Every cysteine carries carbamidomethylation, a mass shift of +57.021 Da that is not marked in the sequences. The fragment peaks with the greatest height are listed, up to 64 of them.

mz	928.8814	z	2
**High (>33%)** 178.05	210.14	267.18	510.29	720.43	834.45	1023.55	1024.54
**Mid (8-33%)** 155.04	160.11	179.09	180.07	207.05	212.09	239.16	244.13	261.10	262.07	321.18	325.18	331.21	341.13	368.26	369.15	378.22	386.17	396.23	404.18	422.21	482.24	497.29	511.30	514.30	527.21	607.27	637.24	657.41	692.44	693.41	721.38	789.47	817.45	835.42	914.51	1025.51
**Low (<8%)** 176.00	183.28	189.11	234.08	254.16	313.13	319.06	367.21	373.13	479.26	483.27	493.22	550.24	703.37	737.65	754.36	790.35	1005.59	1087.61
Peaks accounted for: y(2)-H2O 189.11; y(2) 207.05; a(2) 239.16; b(2) 267.18; y(3) 367.21; a(3) 368.26; b(3)-H2O 378.22; b(3) 396.23; a(4) 482.24; b(4)-NH3 493.22; b(4) 510.29; b(4) 13C 511.30; y(4) 527.21; b(5) 607.27; y(5)-H2O 637.24; a(6) 692.44; b(6)-NH3 703.37; b(6) 720.43; b(6) 13C 721.38; b(7)-NH3 817.45; b(7) 834.45; b(7) 13C 835.42; b(8)-NH3 914.51; y(9) 1023.55; y(9) 13C 1024.54; b(10) 1087.61
Peptide: HEENPINPGVDQCCTS
Reliability: high, 99%
Other possibilities: none
Modified residues: only the fixed ones
Chemical formula: C73H113N23O30S2
Calculated mass: 1855.7465 Da
Error: +0.9 ppm
Share of listed intensity explained: 50%
Cleavages seen: 10 of 15
Measured neutral mass: 1855.748 Da

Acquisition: Digestion enzyme: trypsin. The fragments were produced by HCD. MS2 resolution: low (0.5 m/z tolerance).